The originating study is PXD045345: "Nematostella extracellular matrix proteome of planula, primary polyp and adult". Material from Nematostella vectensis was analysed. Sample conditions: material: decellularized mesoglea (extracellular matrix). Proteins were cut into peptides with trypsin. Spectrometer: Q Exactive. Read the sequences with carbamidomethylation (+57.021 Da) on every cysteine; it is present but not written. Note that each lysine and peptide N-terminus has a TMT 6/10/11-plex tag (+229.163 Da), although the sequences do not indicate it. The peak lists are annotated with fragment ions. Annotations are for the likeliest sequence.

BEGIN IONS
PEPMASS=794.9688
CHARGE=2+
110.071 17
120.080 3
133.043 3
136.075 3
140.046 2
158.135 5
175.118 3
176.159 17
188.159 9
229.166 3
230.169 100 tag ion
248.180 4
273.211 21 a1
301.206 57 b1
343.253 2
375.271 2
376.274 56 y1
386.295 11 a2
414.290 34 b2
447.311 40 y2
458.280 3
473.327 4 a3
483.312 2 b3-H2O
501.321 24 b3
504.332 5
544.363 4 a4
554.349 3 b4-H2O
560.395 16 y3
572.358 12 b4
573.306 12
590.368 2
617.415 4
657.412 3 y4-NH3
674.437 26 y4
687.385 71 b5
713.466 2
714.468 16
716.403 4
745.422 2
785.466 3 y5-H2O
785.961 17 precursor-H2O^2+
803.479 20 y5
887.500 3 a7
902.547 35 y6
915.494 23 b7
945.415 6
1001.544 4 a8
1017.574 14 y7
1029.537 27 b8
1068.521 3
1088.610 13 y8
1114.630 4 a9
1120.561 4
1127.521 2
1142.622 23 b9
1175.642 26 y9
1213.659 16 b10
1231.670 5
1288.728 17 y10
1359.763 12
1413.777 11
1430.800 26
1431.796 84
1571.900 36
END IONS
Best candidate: ALSADVENLAK
Assignment confidence: 99%
Modified residues: only the fixed ones | Error: -0.5 ppm | Bonds covered: 10 of 10 | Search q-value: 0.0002 | Protein's organism: Nematostella vectensis | Measured neutral mass: 1587.923 Da